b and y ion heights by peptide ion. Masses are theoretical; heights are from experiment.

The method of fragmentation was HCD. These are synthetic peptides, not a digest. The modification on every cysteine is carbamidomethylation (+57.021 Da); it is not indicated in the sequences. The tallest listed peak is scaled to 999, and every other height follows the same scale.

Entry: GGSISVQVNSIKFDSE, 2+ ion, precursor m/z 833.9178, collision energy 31
- 115.050, 21 <b2>
- 148.060, 171 <y1>
- 202.082, 392 <b3>
- 315.166, 484 <b4>
- 402.198, 356 <b5>
- 497.188, 48 <y4>
- 583.788, 59 <y10++>
- 625.283, 999 <y5>
- 633.322, 20 <y11++>
- 728.394, 190 <b8>
- 738.367, 206 <y6>
- 760.391, 93 <b15++>
- 776.896, 12 <y14++>
- 825.399, 317 <y7>
- 929.469, 79 <b10>
- 939.442, 381 <y8>
- 1038.510, 435 <y9>
- 1166.569, 264 <y10>
- 1265.637, 231 <y11>
- 1317.716, 18 <b13>
- 1352.669, 214 <y12>
- 1432.743, 61 <b14>

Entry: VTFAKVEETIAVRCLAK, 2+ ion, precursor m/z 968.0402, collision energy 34
- 147.113, 10 <y1>
- 201.123, 18 <b2>
- 218.150, 9 <y2>
- 331.234, 5 <y3>
- 348.192, 999 <b3>
- 547.324, 27 <b5>
- 775.435, 96 <b7>
- 904.477, 4 <b8>
- 1118.609, 4 <b10>
- 1160.646, 942 <y10>
- 1587.889, 670 <y14>

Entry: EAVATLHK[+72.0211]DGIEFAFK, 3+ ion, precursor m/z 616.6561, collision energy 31
- 147.113, 999 <y1>
- 183.113, 307 <y3++>
- 201.087, 739 <b2>
- 294.181, 649 <y2>
- 300.155, 246 <b3>
- 365.218, 325 <y3>
- 512.287, 259 <y4>
- 519.267, 120 <b9++>
- 563.793, 47 <y9++>
- 604.320, 158 <b11++>
- 632.322, 676 <y10++>
- 641.329, 597 <y5>
- 688.864, 342 <y11++>
- 722.383, 25 <b7>
- 739.388, 768 <y12++>
- 742.375, 78 <b13++>
- 754.413, 93 <y6>
- 774.906, 642 <y13++>
- 811.435, 214 <y7>
- 824.441, 390 <y14++>
- 851.428, 27 <b15++>
- 859.959, 70 <y15++>
- 926.462, 239 <y8>
- 1037.526, 114 <b9>
- 1126.578, 461 <y9>
- 1263.637, 164 <y10>

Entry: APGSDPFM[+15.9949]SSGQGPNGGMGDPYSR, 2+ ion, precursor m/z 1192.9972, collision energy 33
- 175.119, 143 <y1>
- 262.151, 61 <y2>
- 428.178, 221 <b5>
- 522.267, 999 <y4>
- 525.230, 76 <b6>
- 694.315, 52 <y6>
- 825.356, 50 <y7>
- 882.377, 47 <y8>
- 939.399, 73 <y9>
- 1150.495, 112 <y11>
- 1207.516, 220 <y12>
- 1392.596, 116 <y14>